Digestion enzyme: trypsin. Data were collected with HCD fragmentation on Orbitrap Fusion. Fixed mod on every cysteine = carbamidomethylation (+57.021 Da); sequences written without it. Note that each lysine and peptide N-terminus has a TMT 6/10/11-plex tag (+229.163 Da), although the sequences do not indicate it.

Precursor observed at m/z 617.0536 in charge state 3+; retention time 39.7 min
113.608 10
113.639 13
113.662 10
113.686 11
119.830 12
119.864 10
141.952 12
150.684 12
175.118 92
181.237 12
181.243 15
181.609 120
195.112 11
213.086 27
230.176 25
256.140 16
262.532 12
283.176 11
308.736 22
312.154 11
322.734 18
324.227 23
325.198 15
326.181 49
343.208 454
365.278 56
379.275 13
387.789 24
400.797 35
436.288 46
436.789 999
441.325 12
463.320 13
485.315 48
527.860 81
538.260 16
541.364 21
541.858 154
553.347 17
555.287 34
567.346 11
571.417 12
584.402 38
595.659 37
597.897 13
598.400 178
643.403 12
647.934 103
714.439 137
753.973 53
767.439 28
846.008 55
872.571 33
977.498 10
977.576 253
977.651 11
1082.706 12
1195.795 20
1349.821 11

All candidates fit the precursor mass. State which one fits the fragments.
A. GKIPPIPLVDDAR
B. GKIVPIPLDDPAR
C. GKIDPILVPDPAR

GKIDPILVPDPAR, labeled C. In terms of matched b and y ions, the counts are 3 for A, 5 for B and 16 for C.

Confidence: almost certain
Ions assigned: y1 = 175.118, y3 = 343.208, y5 = 555.287, y7 = 767.439, y9 = 977.576, b2²⁺ = 322.734, b3²⁺ = 379.275, b4 = 872.571, b4²⁺ = 436.789, b5²⁺ = 485.315, b6 = 1082.706, b6²⁺ = 541.858, b7 = 1195.795, b7²⁺ = 598.400, b8²⁺ = 647.934, b10²⁺ = 753.973, y3-NH3 = 326.181, y5-NH3 = 538.260